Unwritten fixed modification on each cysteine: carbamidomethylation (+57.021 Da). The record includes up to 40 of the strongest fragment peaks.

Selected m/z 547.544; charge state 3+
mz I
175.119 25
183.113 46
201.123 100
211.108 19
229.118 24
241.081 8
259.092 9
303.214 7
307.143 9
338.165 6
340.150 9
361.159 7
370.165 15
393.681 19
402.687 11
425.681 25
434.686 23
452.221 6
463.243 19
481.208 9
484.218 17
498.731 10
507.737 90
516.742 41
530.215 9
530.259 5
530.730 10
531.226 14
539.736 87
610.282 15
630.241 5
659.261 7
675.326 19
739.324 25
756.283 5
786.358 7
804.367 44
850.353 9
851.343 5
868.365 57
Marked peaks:
m/z 307.143: y2+
m/z 481.208: y4+
m/z 530.215: b4+
m/z 659.261: b5+
m/z 756.283: b6+
Peptide call: ERDEEN(-nh3)QEM(ox)SSCK
Confidence in the match: very low

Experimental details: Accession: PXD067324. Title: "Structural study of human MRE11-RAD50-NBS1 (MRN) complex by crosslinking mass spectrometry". Species: Homo sapiens. Sample conditions: material: purified recombinant MRN complex with ATM and DNA; strain: Expi293F (expression host); treatment: BS3 crosslinking with 80 bp dsDNA, ATP and ATM; extract: in-gel trypsin digest. Digested with trypsin. For these measurements the instrument was Orbitrap Exploris 480. Fragment peaks have been charge-reduced to 1+ wherever their charge could be determined.